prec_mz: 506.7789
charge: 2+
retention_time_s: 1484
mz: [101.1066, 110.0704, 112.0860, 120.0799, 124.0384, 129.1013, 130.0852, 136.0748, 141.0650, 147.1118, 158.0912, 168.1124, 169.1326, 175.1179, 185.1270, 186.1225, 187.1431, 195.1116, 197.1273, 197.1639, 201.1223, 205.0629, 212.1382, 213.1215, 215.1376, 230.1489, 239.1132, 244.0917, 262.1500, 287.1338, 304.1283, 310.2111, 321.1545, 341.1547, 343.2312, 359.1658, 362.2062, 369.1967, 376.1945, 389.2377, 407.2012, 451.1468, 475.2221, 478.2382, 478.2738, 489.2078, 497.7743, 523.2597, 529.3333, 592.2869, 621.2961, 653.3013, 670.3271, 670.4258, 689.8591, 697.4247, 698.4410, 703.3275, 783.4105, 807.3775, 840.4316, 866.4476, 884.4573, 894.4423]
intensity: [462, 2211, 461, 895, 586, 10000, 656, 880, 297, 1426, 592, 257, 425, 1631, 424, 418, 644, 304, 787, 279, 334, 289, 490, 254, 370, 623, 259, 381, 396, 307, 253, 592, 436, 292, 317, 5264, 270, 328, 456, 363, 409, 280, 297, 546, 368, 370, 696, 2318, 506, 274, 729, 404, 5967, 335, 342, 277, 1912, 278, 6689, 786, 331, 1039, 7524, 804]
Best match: KTIFFNSR
Estimated confidence: 0.99
Alternative assignments: nothing close
PTMs: none; Molecular formula: C47H73N13O12; Calculated monoisotopic mass: 1011.5502 Da; Precursor error: -6.8 ppm; Intensity explained: 56%; Bonds covered: 7 of 7; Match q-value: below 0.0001; Protein's organism: Flavobacterium johnsoniae; Order taken from the database: none
Fragment matches:
* 175.12 = y1
* 262.15 = y2
* 376.19 = y3
* 523.26 = y4
* 670.33 = y5
* 783.41 = y6
* 884.46 = y7
* 230.15 = b2
* 343.23 = b3
* 158.09 = y1-NH3
* 359.17 = y3-NH3
* 653.30 = y5-NH3
* 866.45 = y7-H2O
* 212.14 = b2-H2O
* 213.12 = b2-NH3
* 101.11 = a1
* 497.77 = precursor-H2O 2+
* 187.14 = internal-TI-CO
* 197.13 = internal-TI-H2O
* 215.14 = internal-TI
* 362.21 = internal-TIF
* 112.09 = imm R-NH3
* 120.08 = imm F

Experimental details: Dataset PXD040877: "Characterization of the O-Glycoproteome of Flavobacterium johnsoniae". Sample source (organism): Flavobacterium johnsoniae UW101. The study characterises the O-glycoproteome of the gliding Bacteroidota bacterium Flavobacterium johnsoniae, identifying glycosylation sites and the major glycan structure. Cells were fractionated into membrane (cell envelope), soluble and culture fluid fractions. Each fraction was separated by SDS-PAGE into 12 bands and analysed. The sample: strain: UW101; material: soluble fraction; extract: SDS-PAGE gel bands, trypsin digest. The proteins were cleaved with trypsin. Instrument for these spectra: Orbitrap Fusion Lumos.